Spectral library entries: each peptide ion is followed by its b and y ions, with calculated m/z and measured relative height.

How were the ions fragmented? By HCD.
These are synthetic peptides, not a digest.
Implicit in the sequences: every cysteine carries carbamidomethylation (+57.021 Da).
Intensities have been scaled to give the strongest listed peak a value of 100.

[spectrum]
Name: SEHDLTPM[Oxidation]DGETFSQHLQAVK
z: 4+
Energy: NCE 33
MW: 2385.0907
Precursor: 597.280
# Product m/z, Int. (%), label
147.1128, 100.0, y1
217.0819, 28.2, b2
246.1812, 15.2, y2
317.2183, 34.1, y3
348.2136, 11.4, y6++
354.1408, 13.4, b3
390.6798, 10.2, b7++
445.2769, 15.2, y4
469.1678, 60.6, b4
558.3610, 37.4, y5
568.6068, 62.5, y15+++
579.8170, 13.9, y10++
582.2518, 42.0, b5
672.8489, 26.4, y12++
683.2995, 69.4, b6
695.4199, 29.8, y6
730.3624, 55.8, y13++
803.8801, 14.0, y14++
910.5105, 49.9, y8

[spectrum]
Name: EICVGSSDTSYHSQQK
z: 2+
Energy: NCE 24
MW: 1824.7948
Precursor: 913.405
# Product m/z, Int. (%), label
147.1128, 2.9, y1
275.1714, 8.2, y2
403.1646, 52.7, b3
403.2299, 5.9, y3
490.2620, 22.7, y4
502.2330, 17.2, b4
559.2545, 5.6, b5
627.3209, 16.7, y5
646.2865, 5.8, b6
662.7918, 14.9, y12++
712.3260, 11.4, y13++
790.3842, 9.8, y6
792.3414, 100.0, y14++
877.4163, 13.9, y7
978.4639, 13.5, y8
1093.4908, 10.8, y9
1180.5229, 25.8, y10
1267.5549, 17.1, y11
1324.5764, 86.2, y12
1336.5474, 13.7, b12
1423.6448, 27.6, y13
1583.6754, 8.0, y14
1679.6965, 7.4, b15

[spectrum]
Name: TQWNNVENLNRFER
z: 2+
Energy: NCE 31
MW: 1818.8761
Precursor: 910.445
# Product m/z, Int. (%), label
175.1190, 100.0, y1
230.1135, 77.7, b2
304.1616, 13.6, y2
416.1928, 13.2, b3
451.2299, 17.8, y3
474.7541, 13.0, y7++
530.2358, 9.5, b4
588.8096, 5.7, y9++
607.3311, 4.8, y4
644.2787, 4.3, b5
645.8311, 32.9, y10++
702.8525, 12.5, y11++
743.3471, 5.9, b6
795.8922, 28.2, y12++
859.9215, 17.3, y13++
872.3897, 5.3, b7
948.5010, 31.3, y7
1077.5436, 5.5, y8
1099.5167, 3.4, b9
1369.6608, 5.3, b11
1645.7717, 27.3, b13

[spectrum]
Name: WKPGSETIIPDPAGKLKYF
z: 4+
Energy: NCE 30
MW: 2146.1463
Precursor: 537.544
# Product m/z, Int. (%), label
166.0863, 17.2, y1
278.6476, 0.3, b5++
315.1815, 6.8, b2
329.1496, 11.4, y2
343.1689, 2.6, b6++
378.2262, 0.6, y6++
379.2097, 10.1, y10+++
393.6927, 5.8, b7++
413.7447, 1.2, y7++
416.9044, 1.5, y11+++
450.2347, 2.4, b8++
457.2445, 3.2, y3
462.2711, 86.2, y8++
469.2558, 0.5, b4
506.7767, 0.5, b9++
519.7845, 8.4, y9++
531.2958, 0.5, y14+++
568.3110, 100.0, y10++
570.3286, 3.3, y4
611.6646, 2.1, y17+++
624.8530, 30.6, y11++
654.3629, 1.1, y18+++
661.3630, 1.5, b18+++
681.3950, 1.8, y12++
685.3304, 3.6, b6
725.3723, 0.5, b14++
731.9188, 1.4, y13++
755.4450, 6.7, y6
786.3781, 14.6, b7
826.4822, 4.8, y7
899.4622, 15.6, b8
923.5349, 21.5, y8
1012.5462, 1.6, b9
1038.5619, 3.7, y9
1135.6146, 6.0, y10

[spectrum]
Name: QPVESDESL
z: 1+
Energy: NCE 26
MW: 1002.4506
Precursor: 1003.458
# Product m/z, Int. (%), label
325.1870, 73.4, b3
550.2355, 32.3, y5
679.2781, 64.9, y6
785.3312, 100.0, b7
872.3632, 45.0, b8
875.3993, 33.6, y8

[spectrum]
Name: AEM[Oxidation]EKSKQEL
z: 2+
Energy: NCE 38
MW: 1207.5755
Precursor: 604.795
# Product m/z, Int. (%), label
132.1019, 44.2, y1
201.0870, 100.0, b2
348.1224, 23.7, b3
389.2031, 17.7, y3
474.7264, 18.3, b8++
504.7552, 26.8, y8++
517.2980, 19.1, y4
604.3301, 23.1, y5

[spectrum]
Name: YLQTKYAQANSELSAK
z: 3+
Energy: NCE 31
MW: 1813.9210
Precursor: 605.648
# Product m/z, Int. (%), label
147.1128, 23.9, y1
218.1499, 24.3, y2
277.1547, 74.5, b2
305.1819, 55.6, y3
374.6954, 2.3, y7++
405.2133, 16.9, b3
418.2660, 40.8, y4
474.2433, 2.2, y9++
506.2609, 8.7, b4
547.3086, 24.9, y5
591.2935, 3.4, y11++
591.3011, 3.4, b10++
634.3406, 68.3, y6
655.3409, 52.1, y12++
705.8648, 72.1, y13++
748.3835, 88.4, y7
769.8941, 92.8, y14++
797.4192, 3.6, b6
819.4207, 100.0, y8
826.4361, 59.0, y15++
868.4564, 14.9, b7
947.4792, 42.1, y9
996.5149, 6.6, b8
1018.5164, 56.9, y10
1181.5797, 64.1, y11
1181.5950, 64.1, b10
1309.6747, 13.5, y12